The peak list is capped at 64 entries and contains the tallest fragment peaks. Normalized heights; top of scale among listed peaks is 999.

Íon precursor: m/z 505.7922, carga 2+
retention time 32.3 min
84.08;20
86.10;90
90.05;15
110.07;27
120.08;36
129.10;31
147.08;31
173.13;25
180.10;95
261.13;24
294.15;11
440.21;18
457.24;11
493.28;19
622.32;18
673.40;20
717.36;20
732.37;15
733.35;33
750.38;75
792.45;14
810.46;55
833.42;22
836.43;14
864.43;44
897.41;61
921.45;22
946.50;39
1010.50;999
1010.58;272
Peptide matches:
  SLHQRGLTV | 90%
Elemental formula: C43H75N15O13 | Monoisotopic mass: 1009.5669 Da | Precursor mass error: +2.9 ppm | Bond coverage: 3 of 8 | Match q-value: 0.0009 | Source protein: Protein AAR2 homolog (AAR2, Q9Y312) | Measured neutral mass: 1009.570 Da
Peak labels:
84.08;20 [?]
86.10;90 [Imm-L/I]
90.05;15 [?]
110.07;27 [Imm-H]
120.08;36 [?]
129.10;31 [?]
147.08;31 [?]
173.13;25 [a2]
180.10;95 [?]
261.13;24 [?]
294.15;11 [?]
440.21;18 [?]
457.24;11 [?]
493.28;19 [?]
622.32;18 [?]
673.40;20 [y6]
717.36;20 [?]
732.37;15 [?]
733.35;33 [?]
750.38;75 [?]
792.45;14 [b7]
810.46;55 [y7]
833.42;22 [?]
836.43;14 [?]
864.43;44 [?]
897.41;61 [?]
921.45;22 [?]
946.50;39 [?]
1010.50;999 [?]
1010.58;272 [parent]
Likely also present: IM[+15.9949]QEKAFGA/2 at m/z 505.75, with 90.05 [y1] | 147.08 [y2] | 261.13 [b2] | 294.15 [y3] | 493.28 [y5] | 622.32 [y6] | 717.36 [b6] | 750.38 [y7] | 864.43 [b7] | 897.41 [y8] | 921.45 [b8]

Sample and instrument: The sample is from Homo sapiens. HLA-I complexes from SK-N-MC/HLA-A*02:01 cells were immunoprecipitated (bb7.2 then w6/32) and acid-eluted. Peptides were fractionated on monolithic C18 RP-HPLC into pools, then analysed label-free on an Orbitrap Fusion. Conditions of this sample: run type: fraction series; strain: SK-N-MC expressing HLA-A*02:01; material: cells; health: Ewing sarcoma; treatment: untreated; extract: HLA class I peptides (bb7.2 immunoprecipitation); fraction: 5. No protease was added before measurement. Note that the instrument was Orbitrap Fusion.